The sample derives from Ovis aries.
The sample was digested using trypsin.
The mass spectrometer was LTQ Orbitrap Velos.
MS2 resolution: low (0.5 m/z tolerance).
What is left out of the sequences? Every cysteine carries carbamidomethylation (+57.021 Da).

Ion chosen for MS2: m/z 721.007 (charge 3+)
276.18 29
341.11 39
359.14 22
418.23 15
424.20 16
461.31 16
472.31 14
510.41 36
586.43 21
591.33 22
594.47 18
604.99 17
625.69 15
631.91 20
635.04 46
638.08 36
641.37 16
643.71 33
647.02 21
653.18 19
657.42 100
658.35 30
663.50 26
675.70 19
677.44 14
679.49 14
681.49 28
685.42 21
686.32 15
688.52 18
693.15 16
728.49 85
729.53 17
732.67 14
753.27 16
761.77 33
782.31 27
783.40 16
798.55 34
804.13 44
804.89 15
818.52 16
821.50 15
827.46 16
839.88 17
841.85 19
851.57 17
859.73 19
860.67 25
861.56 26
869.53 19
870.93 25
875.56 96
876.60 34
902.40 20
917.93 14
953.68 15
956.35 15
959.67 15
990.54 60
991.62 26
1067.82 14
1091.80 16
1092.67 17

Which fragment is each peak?
y4 = 510.41 | y5 +F = 657.42 | y6 +A = 728.49 | y7 +F = 875.56 | y8 +D = 990.54 | y11++ +SNT = 647.02 | b6++ = 341.11 | b8 +TS = 869.53 | b11++ +SNT = 586.43 | b12++ +D = 643.71 | b12-H2O++ = 635.04 | b6 or y12-H2O++ = 681.49 | y5 M+1 = 658.35 | y6 M+1 = 729.53 | y7 M+1 = 876.60 | y8 M+1 = 991.62

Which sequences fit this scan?
* VDDHTLTSSNTDFAFSLYK - 99%